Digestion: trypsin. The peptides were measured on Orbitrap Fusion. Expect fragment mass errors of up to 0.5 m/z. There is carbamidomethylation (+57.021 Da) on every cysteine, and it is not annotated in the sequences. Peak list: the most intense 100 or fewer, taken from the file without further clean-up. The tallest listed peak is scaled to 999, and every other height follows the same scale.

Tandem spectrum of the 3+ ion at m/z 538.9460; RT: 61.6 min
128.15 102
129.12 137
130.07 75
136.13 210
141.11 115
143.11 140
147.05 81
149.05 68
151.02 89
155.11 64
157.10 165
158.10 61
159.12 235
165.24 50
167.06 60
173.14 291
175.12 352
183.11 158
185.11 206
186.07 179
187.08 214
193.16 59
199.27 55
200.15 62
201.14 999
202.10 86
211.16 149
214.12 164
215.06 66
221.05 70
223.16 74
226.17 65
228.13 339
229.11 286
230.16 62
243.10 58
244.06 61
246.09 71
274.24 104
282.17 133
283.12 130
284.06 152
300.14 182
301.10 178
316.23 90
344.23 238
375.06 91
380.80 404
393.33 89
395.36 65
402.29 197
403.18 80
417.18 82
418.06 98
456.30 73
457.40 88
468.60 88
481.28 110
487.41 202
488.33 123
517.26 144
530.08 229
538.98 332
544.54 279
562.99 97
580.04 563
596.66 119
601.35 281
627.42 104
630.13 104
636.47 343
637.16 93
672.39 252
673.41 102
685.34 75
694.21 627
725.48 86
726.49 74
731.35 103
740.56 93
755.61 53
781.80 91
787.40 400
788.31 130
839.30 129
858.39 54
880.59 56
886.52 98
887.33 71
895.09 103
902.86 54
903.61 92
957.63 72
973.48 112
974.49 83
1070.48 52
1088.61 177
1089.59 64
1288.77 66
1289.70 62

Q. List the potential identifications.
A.
- INVSLDSVDAAHFAR (99%)

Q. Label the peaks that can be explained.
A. 157.10 y1-H2O | 175.12 y1 | 200.15 a2 | 211.16 b2-NH3 | 228.13 b2 | 246.09 y2 | 393.33 y3 | 487.41 y9 2+ | 601.35 y5 | 672.39 y6 | 673.41 y6 isotope | 694.21 y13 2+ | 787.40 y7 | 788.31 y7 isotope | 886.52 y8 | 887.33 y8 isotope | 973.48 y9 | 974.49 y9 isotope | 1070.48 y10-H2O | 1088.61 y10 | 1089.59 y10 isotope | 1288.77 y12 | 1289.70 y12 isotope